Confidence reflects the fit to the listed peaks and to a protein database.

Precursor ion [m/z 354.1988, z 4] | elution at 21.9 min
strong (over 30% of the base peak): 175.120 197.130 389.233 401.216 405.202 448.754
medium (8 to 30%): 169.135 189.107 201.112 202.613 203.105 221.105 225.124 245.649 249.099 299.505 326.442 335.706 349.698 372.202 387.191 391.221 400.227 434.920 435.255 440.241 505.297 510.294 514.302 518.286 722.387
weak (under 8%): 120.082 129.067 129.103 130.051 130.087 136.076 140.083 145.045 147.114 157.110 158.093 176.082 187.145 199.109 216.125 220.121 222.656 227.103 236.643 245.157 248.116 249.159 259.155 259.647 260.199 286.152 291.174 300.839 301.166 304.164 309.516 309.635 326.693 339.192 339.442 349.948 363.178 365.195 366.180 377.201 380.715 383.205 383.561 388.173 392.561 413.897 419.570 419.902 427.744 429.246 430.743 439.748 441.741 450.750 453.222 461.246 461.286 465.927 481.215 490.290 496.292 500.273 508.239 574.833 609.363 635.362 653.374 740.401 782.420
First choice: [Gln->pyro-Glu]-QHRLPERLPER
Conf.: near certain
Molecular formula: C61H100N22O17; Calculated mass: 1412.7637 Da; Precursor mass error: +1.7 ppm; Share of listed intensity explained: 63%; Cleavages seen: 10 of 10; Protein: Ankyrin repeat domain-containing protein 17 isoform X1 (LOC113496677, A0A7E5VUF2); Organism: Trichoplusia ni; Residues the ladder does not order: none
Fragment annotation: 157.110: y1-H2O, 158.093: y1-NH3, 175.120: y1, 199.109: int(PE-CO), 201.112: y3 2+, 203.105: b3 2+, 221.105: a2, 227.103: int(PE), 249.099: b2, 259.647: b4 2+, 286.152: y2-H2O, 299.505: y7 3+, 304.164: y2, 326.442: y10 4+, 326.693: y10 4+ isotope, 335.706: y5 2+, 349.698: precursor-H2O 4+, 349.948: precursor-H2O 4+ isotope, 383.205: y3-H2O, 387.191: b3-H2O, 388.173: b3-NH3, 389.233: y9 3+, 391.221: y6-H2O 2+, 400.227: y6 2+, 401.216: y3, 405.202: b3, 413.897: b10 3+, 434.920: y10 3+, 435.255: y10 3+ isotope, 439.748: y7-H2O 2+, 440.241: y7-NH3 2+, 441.741: b7-H2O 2+, 448.754: y7 2+, 450.750: b7 2+, 490.290: a4, 496.292: y4-H2O, 500.273: b4-H2O, 505.297: y8 2+, 514.302: y4, 518.286: b4, 574.833: y9-NH3 2+, 653.374: y5-NH3, 722.387: int(PERLPE), 782.420: y6-NH3

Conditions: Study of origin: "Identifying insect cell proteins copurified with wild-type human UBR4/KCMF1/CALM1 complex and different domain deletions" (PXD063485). The biological source of the sample is Trichoplusia ni. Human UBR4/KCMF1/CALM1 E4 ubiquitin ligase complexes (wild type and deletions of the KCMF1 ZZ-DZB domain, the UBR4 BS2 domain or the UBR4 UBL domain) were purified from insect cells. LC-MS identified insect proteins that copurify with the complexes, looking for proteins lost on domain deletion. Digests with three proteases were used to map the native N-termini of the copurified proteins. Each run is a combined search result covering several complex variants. Sample conditions: strain: High Five cells; material: purified recombinant human UBR4/KCMF1/CALM1 complex with copurified insect proteins; extract: HisTrap affinity and size-exclusion purification. Protease for the digest: trypsin. Note that the data were acquired on Orbitrap Exploris 480 with HCD fragmentation.